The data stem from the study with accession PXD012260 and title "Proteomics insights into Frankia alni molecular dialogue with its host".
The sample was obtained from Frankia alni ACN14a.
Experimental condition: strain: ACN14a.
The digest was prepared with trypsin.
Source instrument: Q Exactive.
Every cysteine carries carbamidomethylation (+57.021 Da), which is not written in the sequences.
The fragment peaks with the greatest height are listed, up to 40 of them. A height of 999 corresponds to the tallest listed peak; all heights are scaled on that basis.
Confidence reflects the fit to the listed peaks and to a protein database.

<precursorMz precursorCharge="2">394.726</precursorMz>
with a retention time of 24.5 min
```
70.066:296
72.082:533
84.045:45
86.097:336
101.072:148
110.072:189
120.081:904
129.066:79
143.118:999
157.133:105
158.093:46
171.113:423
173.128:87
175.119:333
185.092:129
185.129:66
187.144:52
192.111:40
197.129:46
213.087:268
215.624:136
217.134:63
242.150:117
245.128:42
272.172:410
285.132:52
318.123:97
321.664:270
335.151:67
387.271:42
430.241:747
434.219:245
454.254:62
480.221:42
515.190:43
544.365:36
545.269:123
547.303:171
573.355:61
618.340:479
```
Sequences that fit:
  AVALVCR: confident
Modifications: only the fixed ones
Explained intensity: 48%
Bonds covered: 5 of 6
From protein: Serine/threonine protein phosphatase (FRAAL0280, Q0RTY8)
Residues: 582-588
Peak labels: 72.082 immonium V | 86.097 immonium L/I | 143.118 a2 | 157.133 internal-AL-CO | 158.093 y1-NH3 | 171.113 b2 | 175.119 y1 | 185.129 internal-AL | 242.150 b3 | 318.123 y2-NH3 | 335.151 y2 | 434.219 y3 | 547.303 y4 | 618.340 y5